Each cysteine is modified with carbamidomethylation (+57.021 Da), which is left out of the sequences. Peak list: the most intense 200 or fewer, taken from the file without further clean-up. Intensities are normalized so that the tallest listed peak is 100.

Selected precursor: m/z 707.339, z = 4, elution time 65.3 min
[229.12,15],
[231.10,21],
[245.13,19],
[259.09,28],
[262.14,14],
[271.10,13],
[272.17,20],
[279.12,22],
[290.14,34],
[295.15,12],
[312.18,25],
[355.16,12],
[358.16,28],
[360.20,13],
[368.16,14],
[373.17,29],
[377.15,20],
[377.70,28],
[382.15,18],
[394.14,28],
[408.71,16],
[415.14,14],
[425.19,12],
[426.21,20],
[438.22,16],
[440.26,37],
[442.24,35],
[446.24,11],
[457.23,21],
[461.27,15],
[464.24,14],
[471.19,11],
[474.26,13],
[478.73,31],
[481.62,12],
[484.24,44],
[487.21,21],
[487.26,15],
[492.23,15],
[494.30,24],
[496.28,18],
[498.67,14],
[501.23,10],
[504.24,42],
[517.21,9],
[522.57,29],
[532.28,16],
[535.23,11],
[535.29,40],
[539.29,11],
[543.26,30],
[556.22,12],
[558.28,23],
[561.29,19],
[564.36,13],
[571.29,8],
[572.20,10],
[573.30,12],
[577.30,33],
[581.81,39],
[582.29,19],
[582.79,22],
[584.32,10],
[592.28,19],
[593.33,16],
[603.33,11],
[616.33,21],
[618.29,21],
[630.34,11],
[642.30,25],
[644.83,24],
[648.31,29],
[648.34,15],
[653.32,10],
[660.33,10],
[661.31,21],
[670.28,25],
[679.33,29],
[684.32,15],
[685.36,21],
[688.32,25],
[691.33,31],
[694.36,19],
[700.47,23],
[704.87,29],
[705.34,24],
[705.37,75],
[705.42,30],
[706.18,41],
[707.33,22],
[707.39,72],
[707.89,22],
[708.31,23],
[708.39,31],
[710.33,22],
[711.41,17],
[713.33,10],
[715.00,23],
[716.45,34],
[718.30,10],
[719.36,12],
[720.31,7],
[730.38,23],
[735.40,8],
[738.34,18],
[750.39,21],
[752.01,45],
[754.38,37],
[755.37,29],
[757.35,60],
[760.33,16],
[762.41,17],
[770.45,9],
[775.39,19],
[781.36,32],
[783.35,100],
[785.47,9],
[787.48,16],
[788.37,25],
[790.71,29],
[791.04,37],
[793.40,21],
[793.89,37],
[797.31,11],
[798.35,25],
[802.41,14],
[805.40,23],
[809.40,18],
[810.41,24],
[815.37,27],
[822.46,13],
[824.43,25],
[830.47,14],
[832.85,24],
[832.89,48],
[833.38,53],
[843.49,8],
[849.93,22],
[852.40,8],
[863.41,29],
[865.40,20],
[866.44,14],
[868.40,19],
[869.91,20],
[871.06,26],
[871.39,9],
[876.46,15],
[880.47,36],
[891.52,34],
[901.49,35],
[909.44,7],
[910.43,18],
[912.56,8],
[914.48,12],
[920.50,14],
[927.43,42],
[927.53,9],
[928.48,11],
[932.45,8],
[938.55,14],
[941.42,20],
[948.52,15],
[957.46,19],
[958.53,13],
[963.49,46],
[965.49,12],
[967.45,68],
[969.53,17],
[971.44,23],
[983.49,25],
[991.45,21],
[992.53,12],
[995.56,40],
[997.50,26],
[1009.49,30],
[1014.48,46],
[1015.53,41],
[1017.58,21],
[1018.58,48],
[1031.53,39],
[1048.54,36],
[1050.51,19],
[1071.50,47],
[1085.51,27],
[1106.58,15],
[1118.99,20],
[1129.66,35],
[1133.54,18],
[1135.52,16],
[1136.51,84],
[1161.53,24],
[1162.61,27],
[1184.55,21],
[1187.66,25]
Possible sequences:
1. VVEEVENSYLVHDVEEMAHIVDDR | 0.90
Modifications: none | Theoretical neutral mass: 2825.3178 Da | Cleavages seen: 10 of 23 | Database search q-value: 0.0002
Peak annotations:
m/z 290.14: y(2)
m/z 504.24: y(4)
m/z 754.38: y(6)
m/z 377.70: y(6)++
m/z 478.73: y(8)++
m/z 1085.51: y(9)
m/z 543.26: y(9)++
m/z 783.35: y(13)++
m/z 522.57: y(13)+++
m/z 832.89: y(14)++
m/z 1014.48: y(17)++
m/z 1071.50: y(18)++
m/z 790.71: y(20)+++
m/z 457.23: b(4)
m/z 487.21: y(4)-NH3
m/z 648.31: y(11)-H2O++
m/z 868.40: b(8)-H2O
m/z 691.33: b(12)-NH3++
m/z 927.43: b(16)-NH3++
m/z 791.04: y(20)+++ iso1
m/z 833.38: y(14)++ iso1

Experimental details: The sample was taken from Arabidopsis thaliana. The digestion used trypsin. For these measurements the instrument was maXis.